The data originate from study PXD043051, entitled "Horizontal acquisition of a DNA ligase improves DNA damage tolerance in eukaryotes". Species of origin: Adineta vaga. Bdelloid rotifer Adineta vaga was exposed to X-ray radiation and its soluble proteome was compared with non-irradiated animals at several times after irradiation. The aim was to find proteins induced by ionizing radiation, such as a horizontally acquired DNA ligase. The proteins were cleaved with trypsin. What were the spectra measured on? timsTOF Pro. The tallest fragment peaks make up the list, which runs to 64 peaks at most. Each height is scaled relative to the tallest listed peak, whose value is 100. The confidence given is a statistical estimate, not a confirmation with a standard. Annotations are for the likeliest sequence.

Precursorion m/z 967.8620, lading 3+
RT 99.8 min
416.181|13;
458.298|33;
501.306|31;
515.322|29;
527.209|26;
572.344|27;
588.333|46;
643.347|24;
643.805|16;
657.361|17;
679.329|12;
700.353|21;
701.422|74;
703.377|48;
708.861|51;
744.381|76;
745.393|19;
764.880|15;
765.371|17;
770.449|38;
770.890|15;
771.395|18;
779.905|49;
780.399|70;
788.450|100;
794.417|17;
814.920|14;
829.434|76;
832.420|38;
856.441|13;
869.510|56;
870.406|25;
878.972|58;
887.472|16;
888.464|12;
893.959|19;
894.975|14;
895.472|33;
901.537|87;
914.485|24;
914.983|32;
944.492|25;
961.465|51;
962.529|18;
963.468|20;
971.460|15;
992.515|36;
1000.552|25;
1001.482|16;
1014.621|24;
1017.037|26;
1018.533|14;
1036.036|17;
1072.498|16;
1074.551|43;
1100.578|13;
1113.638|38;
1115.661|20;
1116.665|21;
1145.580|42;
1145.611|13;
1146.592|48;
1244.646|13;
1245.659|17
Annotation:
501.306: y(5)
588.333: y(6) +S
701.422: y(7) +L
788.450: y(8) +S
901.537: y(9) +L
1014.621: y(10) +L
1115.661: y(11) +T
894.975: y(17)++
1017.037: y(19)++ +ML
657.361: b(6)
770.449: b(7) +L
869.510: b(8) +V
1000.552: b(9) +M
1113.638: b(10) +L
1116.665: y(11) 13C
Ranked matches:
- IVFGPE(me)LVMLGPDEQFTLLSLSGTVPK (prob. 35%)
- another sequence or form (prob. 65%)
Precursor neutral mass: 2900.564 Da